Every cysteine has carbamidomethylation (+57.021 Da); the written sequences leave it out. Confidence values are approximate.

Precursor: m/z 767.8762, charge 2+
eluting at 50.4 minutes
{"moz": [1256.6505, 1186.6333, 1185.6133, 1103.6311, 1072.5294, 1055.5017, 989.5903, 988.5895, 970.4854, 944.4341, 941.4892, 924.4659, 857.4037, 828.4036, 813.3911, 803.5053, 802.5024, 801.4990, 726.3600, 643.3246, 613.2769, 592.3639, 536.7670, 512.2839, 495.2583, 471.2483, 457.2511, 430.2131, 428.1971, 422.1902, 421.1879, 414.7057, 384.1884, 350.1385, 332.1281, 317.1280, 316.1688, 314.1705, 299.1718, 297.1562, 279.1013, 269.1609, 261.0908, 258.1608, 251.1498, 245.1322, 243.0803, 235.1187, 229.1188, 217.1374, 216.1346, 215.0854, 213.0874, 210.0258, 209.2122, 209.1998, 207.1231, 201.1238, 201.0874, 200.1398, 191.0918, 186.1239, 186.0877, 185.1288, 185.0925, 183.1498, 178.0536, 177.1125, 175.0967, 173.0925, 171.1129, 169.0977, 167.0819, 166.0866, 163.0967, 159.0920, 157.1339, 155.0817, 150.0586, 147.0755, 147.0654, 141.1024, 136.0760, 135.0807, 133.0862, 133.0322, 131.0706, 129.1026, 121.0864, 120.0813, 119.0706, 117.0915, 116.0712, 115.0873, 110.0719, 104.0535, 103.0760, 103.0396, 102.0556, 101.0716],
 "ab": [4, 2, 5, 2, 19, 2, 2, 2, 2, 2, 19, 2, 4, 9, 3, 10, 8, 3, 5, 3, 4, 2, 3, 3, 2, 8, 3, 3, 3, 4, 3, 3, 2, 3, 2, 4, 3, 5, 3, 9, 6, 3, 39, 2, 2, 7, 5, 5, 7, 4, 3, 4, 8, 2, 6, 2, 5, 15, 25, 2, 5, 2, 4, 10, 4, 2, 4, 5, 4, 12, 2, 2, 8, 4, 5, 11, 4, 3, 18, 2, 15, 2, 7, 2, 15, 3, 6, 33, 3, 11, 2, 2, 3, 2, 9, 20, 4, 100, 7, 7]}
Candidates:
1. KSPAQMGQLMLAEM (0.99)
Modified residues: none; Matched intensity: 32%; Bond coverage: 9 of 13; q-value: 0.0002
Fragment matches: 101.0716 imm Q, 102.0556 imm E, 104.0535 imm M, 150.0586 y1, 216.1346 b2, 261.0908 y2-H2O, 279.1013 y2, 297.1562 int. PAQ, 299.1718 int. GQL, 314.1705 int. LAE, 316.1688 int. MLA, 317.1280 int. QMG, 332.1281 y3-H2O, 350.1385 y3, 384.1884 int. SPAQ, 414.7057 b8^2, 428.1971 int. PAQM, 430.2131 int. MGQL, 471.2483 b9^2, 495.2583 b5-NH3, 512.2839 b5, 536.7670 b10^2, 613.2769 int. PAQMGQ, 643.3246 b6, 828.4036 b8, 924.4659 b9-NH3, 941.4892 b9, 1055.5017 b10-NH3, 1072.5294 b10, 1185.6133 b11, 1256.6505 b12

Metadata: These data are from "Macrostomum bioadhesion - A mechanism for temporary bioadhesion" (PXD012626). Sample organism: Macrostomum lignano. Recorded for this sample: strain: DV1; material: tail tissue; extract: deglycosylated. Proteins were proteolysed with Lys-N. Instrument: Q Exactive, HCD.